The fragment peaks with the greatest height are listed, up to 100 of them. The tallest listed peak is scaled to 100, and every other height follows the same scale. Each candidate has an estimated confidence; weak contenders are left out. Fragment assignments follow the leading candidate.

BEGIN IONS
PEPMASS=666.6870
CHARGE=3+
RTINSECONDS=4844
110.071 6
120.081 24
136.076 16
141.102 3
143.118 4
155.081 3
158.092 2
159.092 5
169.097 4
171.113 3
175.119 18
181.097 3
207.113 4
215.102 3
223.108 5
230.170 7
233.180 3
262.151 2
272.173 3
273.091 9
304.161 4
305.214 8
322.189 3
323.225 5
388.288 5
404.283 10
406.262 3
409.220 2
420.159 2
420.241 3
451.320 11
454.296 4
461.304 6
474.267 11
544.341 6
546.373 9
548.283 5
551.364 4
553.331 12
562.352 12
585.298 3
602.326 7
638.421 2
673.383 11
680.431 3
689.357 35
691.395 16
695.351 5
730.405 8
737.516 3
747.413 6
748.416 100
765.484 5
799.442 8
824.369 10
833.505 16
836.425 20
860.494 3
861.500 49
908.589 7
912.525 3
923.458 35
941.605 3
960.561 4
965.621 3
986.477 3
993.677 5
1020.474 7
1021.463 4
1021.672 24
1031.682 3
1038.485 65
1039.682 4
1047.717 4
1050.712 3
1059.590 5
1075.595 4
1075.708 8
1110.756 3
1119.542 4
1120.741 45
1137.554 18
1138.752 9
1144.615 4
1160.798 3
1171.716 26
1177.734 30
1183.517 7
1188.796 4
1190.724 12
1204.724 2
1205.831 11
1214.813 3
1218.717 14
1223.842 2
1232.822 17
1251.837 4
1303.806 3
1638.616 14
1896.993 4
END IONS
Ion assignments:
175.12 y1 +R
304.16 y2 +E
474.27 y4 +GL
602.33 y5 +Q
689.36 y6 +S
836.43 y7 +F
923.46 y8 +S
1038.49 y9 +D
1137.55 y10 +V
404.28 b1 +(tmtpro)-V
461.30 b2 +G
562.35 b3 +T
691.40 b4 +E
748.42 b5 +G
861.50 b6 +L
960.56 b7 +V
1075.60 b8 +D
158.09 y1-NH3
585.30 y5-NH3
1020.47 y9-H2O
1021.46 y9-NH3
1119.54 y10-H2O
544.34 b3-H2O
673.38 b4-H2O
730.41 b5-H2O
1144.62 b9-H2O
833.51 a6
143.12 int(GL-CO)
171.11 int(GL)
215.10 int(VD)
120.08 F immonium
305.21 tag ion
What it could be:
1. (tmtpro)-VGTEGLVDSFSQGLER - 99%
Modifications: a TMTpro tag on the N-terminus; Theoretical neutral mass: 1997.0390 Da; Error: +0.1 ppm; Share of listed intensity explained: 52%; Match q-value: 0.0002; Stretches of unproven order: G13-L14

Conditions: The material is from Rattus norvegicus. Peptides were produced with trypsin as the protease. Acquired on Q Exactive HF.